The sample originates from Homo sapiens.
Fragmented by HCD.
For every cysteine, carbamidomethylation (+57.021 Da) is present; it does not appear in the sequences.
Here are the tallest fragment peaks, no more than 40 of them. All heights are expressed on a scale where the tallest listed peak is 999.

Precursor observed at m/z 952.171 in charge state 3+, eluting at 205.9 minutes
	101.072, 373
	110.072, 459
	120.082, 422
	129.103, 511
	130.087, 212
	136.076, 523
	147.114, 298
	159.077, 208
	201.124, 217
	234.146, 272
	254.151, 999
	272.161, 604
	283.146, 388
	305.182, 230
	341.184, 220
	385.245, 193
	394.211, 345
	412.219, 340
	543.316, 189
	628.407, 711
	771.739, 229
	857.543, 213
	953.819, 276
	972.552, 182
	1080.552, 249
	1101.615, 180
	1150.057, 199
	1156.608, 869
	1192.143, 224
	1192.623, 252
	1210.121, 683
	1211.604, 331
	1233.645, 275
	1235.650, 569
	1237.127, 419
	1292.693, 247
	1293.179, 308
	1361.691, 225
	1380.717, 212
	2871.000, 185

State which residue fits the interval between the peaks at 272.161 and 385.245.
Observed difference: 113.084. Matching residue: leucine or isoleucine (L/I). Residue mass: 113.084.

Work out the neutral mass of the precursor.
2853.491 Da, obtained as 3 × (m/z − 1.00728).

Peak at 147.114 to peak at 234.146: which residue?
Subtraction gives 87.032, which matches the residue mass of serine (S) (87.032).

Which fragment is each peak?
y1-H2O 129.103, y1-NH3 130.087, y1 147.114, b2 159.077, y4-NH3(2+) 201.124, y2 234.146, b3-H2O 254.151, b3 272.161, y3 305.182, b4 385.245, b6 543.316, y6 628.407, y8 857.543, y10 1101.615, y20(2+) 1156.608, y21(2+) 1192.143, b22-H2O(2+) 1210.121, y22(2+) 1235.650, y12 1361.691, b13 1380.717

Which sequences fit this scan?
{"ASLLSAPPCRDIVIEMEDTKPLLASK": "very high, 99%"}

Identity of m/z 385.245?
For m/z 385.245, the assignment is b4: the first 4 residues (ASLL), charge 1+.

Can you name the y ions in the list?
y1, y2, y3, y6, y8, y10, y12, y20, y21 and y22.

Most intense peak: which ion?
The peak at m/z 254.151 is assigned to b3-H2O, which represents the first 3 residues (ASL), charge 1+ after loss of water.